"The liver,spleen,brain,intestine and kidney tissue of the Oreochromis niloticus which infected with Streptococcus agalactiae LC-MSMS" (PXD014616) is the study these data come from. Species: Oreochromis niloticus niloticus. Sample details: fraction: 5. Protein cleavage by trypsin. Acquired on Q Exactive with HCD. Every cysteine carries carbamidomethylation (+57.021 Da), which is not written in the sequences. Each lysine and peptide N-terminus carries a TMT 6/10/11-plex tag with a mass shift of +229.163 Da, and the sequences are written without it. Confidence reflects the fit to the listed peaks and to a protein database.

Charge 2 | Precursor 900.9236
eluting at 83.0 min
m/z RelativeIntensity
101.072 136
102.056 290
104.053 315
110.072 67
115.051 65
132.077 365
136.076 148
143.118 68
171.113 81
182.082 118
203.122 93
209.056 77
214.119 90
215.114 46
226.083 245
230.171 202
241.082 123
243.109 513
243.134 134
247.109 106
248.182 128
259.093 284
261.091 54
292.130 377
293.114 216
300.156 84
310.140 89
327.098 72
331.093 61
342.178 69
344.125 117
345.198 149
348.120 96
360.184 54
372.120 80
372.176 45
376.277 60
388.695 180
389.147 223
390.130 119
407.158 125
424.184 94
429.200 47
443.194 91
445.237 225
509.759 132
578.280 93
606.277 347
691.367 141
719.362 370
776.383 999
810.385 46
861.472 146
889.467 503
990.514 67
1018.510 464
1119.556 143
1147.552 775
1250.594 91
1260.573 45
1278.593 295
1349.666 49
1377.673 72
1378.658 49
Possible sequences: {"DTCLGLEEMVNQY": 0.99}
Error: +3.0 ppm | Bonds covered: 11 of 12 | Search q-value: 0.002 | Order not shown by the fragments: T2-C3
Explained peaks: 182.082 [y1]; 310.140 [y2]; 424.184 [y3]; 345.198 [b1]; 606.277 [b3]; 719.362 [b4]; 776.383 [b5]; 889.467 [b6]; 1018.510 [b7]; 1147.552 [b8]; 1278.593 [b9]; 1377.673 [b10]; 292.130 [y2-18]; 293.114 [y2-17]; 407.158 [y3-17]; 1260.573 [b9-18]; 578.280 [a3]; 691.367 [a4]; 861.472 [a6]; 990.514 [a7]; 1119.556 [a8]; 1250.594 [a9]; 1349.666 [a10]; 143.118 [LG-28 internal]; 171.113 [LG internal]; 214.119 [VN internal]; 215.114 [NQ-28 internal]; 241.082 [EE-18 internal]; 243.109 [NQ internal]; 243.134 [LE internal]; 259.093 [EE internal]; 261.091 [EM internal]; 300.156 [GLE internal]; 342.178 [VNQ internal]; 372.176 [LEE internal]; 429.200 [GLEE internal]; 101.072 [Imm-Q]; 102.056 [Imm-E]; 104.053 [Imm-M]; 136.076 [Imm-Y]; 230.171 [intact tag]